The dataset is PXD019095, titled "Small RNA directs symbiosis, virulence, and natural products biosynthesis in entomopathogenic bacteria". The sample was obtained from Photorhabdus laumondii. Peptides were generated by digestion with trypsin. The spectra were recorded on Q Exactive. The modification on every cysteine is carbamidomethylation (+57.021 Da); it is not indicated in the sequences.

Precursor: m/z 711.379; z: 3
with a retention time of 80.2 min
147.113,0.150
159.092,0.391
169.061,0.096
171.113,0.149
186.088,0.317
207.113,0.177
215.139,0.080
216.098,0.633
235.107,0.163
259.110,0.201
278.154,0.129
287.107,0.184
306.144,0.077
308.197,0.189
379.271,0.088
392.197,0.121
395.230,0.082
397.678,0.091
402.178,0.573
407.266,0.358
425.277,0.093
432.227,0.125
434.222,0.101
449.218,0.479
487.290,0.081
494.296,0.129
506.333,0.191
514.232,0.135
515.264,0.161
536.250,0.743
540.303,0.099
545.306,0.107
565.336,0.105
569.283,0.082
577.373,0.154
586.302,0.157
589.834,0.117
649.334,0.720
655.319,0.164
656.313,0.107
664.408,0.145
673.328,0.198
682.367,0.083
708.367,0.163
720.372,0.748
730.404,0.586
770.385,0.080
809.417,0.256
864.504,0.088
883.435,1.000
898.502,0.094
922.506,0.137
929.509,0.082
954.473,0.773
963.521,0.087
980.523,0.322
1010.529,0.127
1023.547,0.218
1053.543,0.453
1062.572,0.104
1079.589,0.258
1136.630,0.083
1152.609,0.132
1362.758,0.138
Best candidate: TNWLASPPLVVAYALSGNMK
Match probability: 99%
Next best: none in contention
Molecular formula: C98H154N24O27S
Calculated mass: 2131.1136 Da
Protein match: Aconitate hydratase (acnA, A0A6L9JSY9)
Position in protein: 546-565
Measured neutral mass: 2131.115 Da
Stretches of unproven order: T1-N2, P8-L9
Fragment ions: 147.113 -> y1 | 159.092 -> immonium W | 171.113 -> int. VA | 207.113 -> int. AY-CO | 216.098 -> b2 | 235.107 -> int. AY | 278.154 -> y2 | 306.144 -> int. AYA | 308.197 -> int. PPL | 392.197 -> y3 | 395.230 -> int. SPPL | 402.178 -> b3 | 407.266 -> int. PPLV | 449.218 -> y4 | 506.333 -> int. PPLVV | 515.264 -> b4 | 536.250 -> y5 | 577.373 -> int. PPLVVA | 586.302 -> b5 | 649.334 -> y6 | 655.319 -> b6-H2O | 656.313 -> b6-H2O 13C | 673.328 -> b6 | 720.372 -> y7 | 730.404 -> y14 2+ | 770.385 -> b7 | 883.435 -> y8 | 954.473 -> y9 | 980.523 -> b9 | 1053.543 -> y10 | 1062.572 -> b10-NH3 | 1079.589 -> b10 | 1152.609 -> y11 | 1362.758 -> y13